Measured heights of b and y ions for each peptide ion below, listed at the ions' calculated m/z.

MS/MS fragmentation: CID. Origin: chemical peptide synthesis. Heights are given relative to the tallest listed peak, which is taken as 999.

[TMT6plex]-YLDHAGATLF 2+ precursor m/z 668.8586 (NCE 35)
<peaks>
- (380.2180 250) [y3]
- (415.2239 250) [b5^2+]
- (443.7346 535) [b6^2+]
- (479.2532 785) [b7^2+]
- (508.2766 321) [y5]
- (529.7770 999) [b8^2+]
- (579.3137 36) [y6]
- (586.3191 642) [b9^2+]
- (621.3445 250) [b3]
- (716.3726 71) [y7]
- (758.4034 321) [b4]
- (829.4406 214) [b5]
- (886.4620 71) [b6]
- (957.4991 143) [b7]
</peaks>

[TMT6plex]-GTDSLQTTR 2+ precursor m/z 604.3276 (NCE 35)
<peaks>
- (175.1190 40) [y1]
- (276.1666 20) [y2]
- (287.1917 30) [b1]
- (377.2143 30) [y3]
- (388.2393 50) [b2]
- (503.2663 959) [b3]
- (505.2729 30) [y4]
- (590.2983 160) [b4]
- (618.3569 30) [y5]
- (703.3824 190) [b5]
- (705.3890 999) [y6]
- (820.4159 40) [y7]
- (831.4410 270) [b6]
- (921.4636 30) [y8]
- (932.4886 90) [b7]
- (1033.5364 110) [b8]
</peaks>

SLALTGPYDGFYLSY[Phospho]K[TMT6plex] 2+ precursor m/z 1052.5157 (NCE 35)
<peaks>
- (376.2757 699) [y1]
- (385.2445 30) [b4]
- (486.2922 80) [b5]
- (543.3137 100) [b6]
- (619.3054 240) [y2]
- (640.3665 60) [b7]
- (651.3044 20) [y8^2+]
- (706.3374 639) [y3]
- (732.8361 30) [y9^2+]
- (781.3625 460) [y10^2+]
- (803.4298 160) [b8]
- (809.8732 649) [y11^2+]
- (819.4215 599) [y4]
- (860.3971 999) [y12^2+]
- (916.9391 749) [y13^2+]
- (918.4567 320) [b9]
- (952.4576 589) [y14^2+]
- (975.4782 250) [b10]
- (982.4848 879) [y5]
- (1008.9997 210) [y15^2+]
- (1122.5466 130) [b11]
- (1129.5532 250) [y6]
- (1186.5747 819) [y7]
- (1285.6100 90) [b12]
- (1301.6017 400) [y8]
- (1398.6940 120) [b13]
- (1464.6649 60) [y9]
- (1485.7261 150) [b14]
- (1561.7178 539) [y10]
- (1618.7391 579) [y11]
- (1719.7869 170) [y12]
- (1728.7557 280) [b15]
- (1832.8710 20) [y13]
</peaks>

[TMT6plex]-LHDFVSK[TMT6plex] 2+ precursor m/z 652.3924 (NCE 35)
<peaks>
- (343.2543 290) [b1]
- (376.2757 150) [y1]
- (463.3078 350) [y2]
- (464.7581 60) [b6^2+]
- (480.3132 150) [b2]
- (481.2689 130) [y6^2+]
- (562.3762 210) [y3]
- (595.3401 989) [b3]
- (709.4446 999) [y4]
- (742.4086 150) [b4]
- (824.4716 310) [y5]
- (841.4769 160) [b5]
- (928.5090 40) [b6]
- (961.5305 460) [y6]
</peaks>

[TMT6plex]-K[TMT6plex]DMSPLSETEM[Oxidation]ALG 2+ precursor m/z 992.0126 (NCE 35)
<peaks>
- (587.4281 40) [b1]
- (609.3519 10) [b7^2+]
- (673.8732 40) [b8^2+]
- (702.4550 150) [b2]
- (724.3970 70) [b9^2+]
- (766.3287 20) [y7]
- (788.9183 330) [b10^2+]
- (833.4955 40) [b3]
- (853.3608 30) [y8]
- (862.4360 470) [b11^2+]
- (897.9545 999) [b12^2+]
- (920.5276 100) [b4]
- (954.4966 789) [b13^2+]
- (1063.4976 20) [y10]
- (1130.6644 60) [b6]
- (1217.6964 30) [b7]
- (1281.5701 10) [y12]
- (1346.7390 50) [b8]
- (1447.7867 20) [b9]
- (1576.8292 20) [b10]
</peaks>

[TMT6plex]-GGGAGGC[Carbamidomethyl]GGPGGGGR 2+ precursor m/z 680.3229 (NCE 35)
<peaks>
- (232.1404 10) [y2]
- (287.1917 150) [b1]
- (289.1619 20) [y3]
- (307.6539 10) [y8^2+]
- (344.2131 140) [b2]
- (346.1833 60) [y4]
- (387.6692 60) [y9^2+]
- (401.2346 200) [b3]
- (403.2048 40) [y5]
- (416.1799 10) [y10^2+]
- (444.6907 260) [y11^2+]
- (472.2717 280) [b4]
- (500.2576 290) [y6]
- (508.7200 10) [y13^2+]
- (529.2932 220) [b5]
- (537.2307 40) [y14^2+]
- (557.2791 150) [y7]
- (586.3146 300) [b6]
- (614.3005 310) [y8]
- (746.3453 380) [b7]
- (774.3312 120) [y9]
- (803.3668 410) [b8]
- (831.3526 140) [y10]
- (860.3882 999) [b9]
- (888.3741 430) [y11]
- (957.4410 50) [b10]
- (959.4112 110) [y12]
- (1014.4625 270) [b11]
- (1016.4327 200) [y13]
- (1071.4839 180) [b12]
- (1073.4541 250) [y14]
- (1128.5054 100) [b13]
- (1185.5269 230) [b14]
</peaks>

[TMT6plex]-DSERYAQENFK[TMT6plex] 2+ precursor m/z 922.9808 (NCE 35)
<peaks>
- (345.1971 20) [b1]
- (376.2757 40) [y1]
- (523.3442 40) [y2]
- (561.2718 30) [b3]
- (637.3871 90) [y3]
- (642.8485 120) [y8^2+]
- (661.8124 10) [b9^2+]
- (707.3698 10) [y9^2+]
- (717.3729 30) [b4]
- (735.3466 20) [b10^2+]
- (750.8859 999) [y10^2+]
- (766.4297 30) [y4]
- (880.4362 20) [b5]
- (894.4882 30) [y5]
- (951.4733 10) [b6]
- (965.5254 40) [y6]
- (1079.5319 20) [b7]
- (1128.5887 60) [y7]
- (1208.5745 70) [b8]
- (1284.6898 40) [y8]
- (1322.6174 30) [b9]
- (1469.6858 30) [b10]
- (1500.7644 30) [y10]
</peaks>

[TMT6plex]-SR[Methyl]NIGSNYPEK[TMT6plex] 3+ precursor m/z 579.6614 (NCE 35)
<peaks>
- (188.6415 20) [y1^2+]
- (244.1631 10) [b2^2+]
- (301.1846 200) [b3^2+]
- (317.2022 20) [b1]
- (376.2757 220) [y1]
- (383.2209 50) [y4^2+]
- (386.2374 10) [b5^2+]
- (429.7534 40) [b6^2+]
- (440.2423 20) [y5^2+]
- (483.7583 20) [y6^2+]
- (487.3190 679) [b2]
- (505.3183 190) [y2]
- (512.2690 30) [y7^2+]
- (568.3065 619) [b8^2+]
- (568.8111 350) [y8^2+]
- (601.3619 50) [b3]
- (602.3711 999) [y3]
- (616.8329 30) [b9^2+]
- (681.3542 110) [b10^2+]
- (710.8909 50) [y10^2+]
- (765.4344 100) [y4]
- (771.4675 30) [b5]
- (858.4995 40) [b6]
- (879.4774 30) [y5]
- (972.5424 100) [b7]
- (1135.6057 70) [b8]
- (1136.6149 50) [y8]
</peaks>

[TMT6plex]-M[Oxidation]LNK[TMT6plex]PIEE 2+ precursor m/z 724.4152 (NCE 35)
<peaks>
- (277.1030 20) [y2]
- (377.2056 110) [b1]
- (422.7525 20) [y5^2+]
- (481.2989 340) [b4^2+]
- (487.2399 160) [y4]
- (490.2897 70) [b2]
- (529.8253 20) [b5^2+]
- (586.3673 400) [b6^2+]
- (604.3326 110) [b3]
- (650.8886 999) [b7^2+]
- (844.4977 120) [y5]
- (958.5406 170) [y6]
- (961.5905 180) [b4]
- (1071.6248 220) [y7]
</peaks>